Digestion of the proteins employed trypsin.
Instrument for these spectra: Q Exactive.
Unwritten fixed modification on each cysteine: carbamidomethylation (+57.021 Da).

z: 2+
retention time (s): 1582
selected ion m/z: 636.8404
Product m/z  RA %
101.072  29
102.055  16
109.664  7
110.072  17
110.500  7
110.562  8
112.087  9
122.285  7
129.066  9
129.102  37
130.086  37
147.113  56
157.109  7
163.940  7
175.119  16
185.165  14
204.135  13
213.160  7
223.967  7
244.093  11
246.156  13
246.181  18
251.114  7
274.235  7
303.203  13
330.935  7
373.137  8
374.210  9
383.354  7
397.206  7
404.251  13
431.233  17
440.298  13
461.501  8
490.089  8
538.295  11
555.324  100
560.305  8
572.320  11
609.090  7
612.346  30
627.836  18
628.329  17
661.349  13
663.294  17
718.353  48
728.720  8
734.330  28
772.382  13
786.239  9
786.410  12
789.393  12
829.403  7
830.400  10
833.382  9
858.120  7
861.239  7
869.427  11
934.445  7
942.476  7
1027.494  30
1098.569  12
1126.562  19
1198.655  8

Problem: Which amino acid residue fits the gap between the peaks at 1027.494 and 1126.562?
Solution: The spacing of 99.068 matches valine (V), whose residue mass is 99.068.

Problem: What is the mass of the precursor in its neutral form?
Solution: A neutral mass of 1271.666 Da follows from (m/z − 1.00728) × 2.

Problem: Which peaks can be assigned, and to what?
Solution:
Imm-R-NH3 112.087
y1-H2O 129.102
y1-NH3 130.086
y1 147.113
internal LV-CO 185.165
internal LV 213.160
y2 246.181
y3 303.203
y4 404.251
b4 440.298
b5-NH3 538.295
b5 555.324
b6 612.346
precursor-H2O^2 627.836
precursor-NH3^2 628.329
y7 718.353
y8 833.382
b8 869.427
b10 1027.494
y11-H2O 1098.569
b11 1126.562

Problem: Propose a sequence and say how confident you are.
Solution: RALVDGPCTGVK - almost certain